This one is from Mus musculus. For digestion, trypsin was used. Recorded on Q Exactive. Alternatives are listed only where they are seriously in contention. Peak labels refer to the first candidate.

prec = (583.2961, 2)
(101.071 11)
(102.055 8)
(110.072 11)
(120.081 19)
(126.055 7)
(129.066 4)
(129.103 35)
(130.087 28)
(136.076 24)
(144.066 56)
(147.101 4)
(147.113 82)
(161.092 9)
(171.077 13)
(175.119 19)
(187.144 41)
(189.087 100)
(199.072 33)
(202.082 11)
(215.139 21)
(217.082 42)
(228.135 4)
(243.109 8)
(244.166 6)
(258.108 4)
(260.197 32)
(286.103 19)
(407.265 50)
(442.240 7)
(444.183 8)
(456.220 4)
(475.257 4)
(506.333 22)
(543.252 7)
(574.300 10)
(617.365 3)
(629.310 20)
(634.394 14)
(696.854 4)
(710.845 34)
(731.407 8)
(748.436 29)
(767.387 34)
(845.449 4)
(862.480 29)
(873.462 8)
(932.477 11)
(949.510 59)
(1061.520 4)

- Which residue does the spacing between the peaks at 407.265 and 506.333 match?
  Delta = 99.068; match: valine (V) (residue mass 99.068).

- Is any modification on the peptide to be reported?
  None to report.

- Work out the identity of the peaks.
  101.07 [Imm-Q] | 120.08 [Imm-F] | 129.10 [y1-H2O] | 130.09 [y1-NH3] | 147.11 [y1] | 189.09 [a2] | 199.07 [b2-H2O] | 202.08 [int. SN] | 217.08 [b2] | 228.14 [int. QV] | 243.11 [int. NQ] | 260.20 [y2] | 286.10 [b3-H2O] | 407.27 [y3] | 444.18 [int. SNNQ] | 456.22 [int. NNQV] | 475.26 [y8++] | 506.33 [y4] | 617.37 [y5-NH3] | 634.39 [y5] | 731.41 [y6-NH3] | 748.44 [y6] | 845.45 [y7-NH3] | 862.48 [y7] | 932.48 [y8-NH3] | 949.51 [y8]

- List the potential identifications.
  DTSNNQVFLK - secure

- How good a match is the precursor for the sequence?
  The deviation from the calculated m/z of 583.2960 is +0.1 ppm.

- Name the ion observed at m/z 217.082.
  Peak at m/z 217.082, assigned b2: the first 2 residues (DT), charge 1+.